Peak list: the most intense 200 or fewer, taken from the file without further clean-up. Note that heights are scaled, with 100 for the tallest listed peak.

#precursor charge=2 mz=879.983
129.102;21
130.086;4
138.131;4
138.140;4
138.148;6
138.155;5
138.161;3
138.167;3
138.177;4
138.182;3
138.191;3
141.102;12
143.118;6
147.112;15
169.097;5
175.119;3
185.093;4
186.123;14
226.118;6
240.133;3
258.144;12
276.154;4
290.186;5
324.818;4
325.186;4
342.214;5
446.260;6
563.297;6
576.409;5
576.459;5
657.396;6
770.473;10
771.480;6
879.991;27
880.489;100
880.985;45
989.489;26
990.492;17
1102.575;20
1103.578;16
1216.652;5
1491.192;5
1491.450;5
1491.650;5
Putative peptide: (+57.02)-KGVTTIIGGGDSVAAVEK (long shot, 35%)
Neutral mass: 1757.951 Da
Ions assigned: 129.10 y1-H2O | 130.09 y1-NH3 | 147.11 y1 | 186.12 b1 | 226.12 b2-NH3 | 258.14 y2-H2O | 276.15 y2 | 325.19 b3-NH3 | 342.21 b3 | 446.26 y4 | 563.30 b12-H2O++ | 657.40 b6 | 770.47 b7 | 771.48 b7 iso1 | 989.49 y11 | 990.49 y11 iso1 | 1102.58 y12 | 1103.58 y12 iso1

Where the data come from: The sample was prepared from Triticum aestivum. The protease used was trypsin. Note that the instrument was Orbitrap Fusion.